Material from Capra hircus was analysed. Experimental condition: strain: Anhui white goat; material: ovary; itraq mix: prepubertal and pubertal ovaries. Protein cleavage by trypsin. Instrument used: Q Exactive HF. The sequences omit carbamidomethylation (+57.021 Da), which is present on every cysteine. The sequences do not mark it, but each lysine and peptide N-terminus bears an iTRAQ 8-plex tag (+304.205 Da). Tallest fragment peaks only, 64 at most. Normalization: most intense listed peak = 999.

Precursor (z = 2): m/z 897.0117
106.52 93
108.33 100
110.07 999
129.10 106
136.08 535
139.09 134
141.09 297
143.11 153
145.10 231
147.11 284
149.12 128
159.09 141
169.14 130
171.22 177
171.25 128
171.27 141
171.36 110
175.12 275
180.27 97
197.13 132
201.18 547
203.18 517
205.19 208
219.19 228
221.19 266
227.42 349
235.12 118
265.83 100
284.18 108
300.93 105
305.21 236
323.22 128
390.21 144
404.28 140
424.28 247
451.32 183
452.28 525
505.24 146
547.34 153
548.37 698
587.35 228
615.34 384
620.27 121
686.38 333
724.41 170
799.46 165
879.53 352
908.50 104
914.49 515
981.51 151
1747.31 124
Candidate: FYALDPSFPK, probability 90%
Chemical formula: C73[13C]14H129N17[15N]2O21
Mass error: +3.8 ppm
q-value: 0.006
Order not shown by the fragments: P6-F8
Fragment assignments:
106.52 93 ?
108.33 100 ?
110.07 999 ?
129.10 106 ?
136.08 535 immonium Y
139.09 134 ?
141.09 297 ?
143.11 153 ?
145.10 231 ?
147.11 284 ?
149.12 128 ?
159.09 141 ?
169.14 130 ?
171.22 177 ?
171.25 128 ?
171.27 141 ?
171.36 110 ?
175.12 275 ?
180.27 97 ?
197.13 132 ?
201.18 547 ?
203.18 517 ?
205.19 208 ?
219.19 228 ?
221.19 266 ?
227.42 349 ?
235.12 118 ?
265.83 100 ?
284.18 108 ?
300.93 105 ?
305.21 236 whole tag
323.22 128 ?
390.21 144 ?
404.28 140 ?
424.28 247 a1
451.32 183 y1
452.28 525 b1
505.24 146 ?
547.34 153 ?
548.37 698 y2
587.35 228 a2
615.34 384 b2
620.27 121 ?
686.38 333 b3
724.41 170 ?
799.46 165 b4
879.53 352 y5
908.50 104 ?
914.49 515 b5
981.51 151 ?
1747.31 124 ?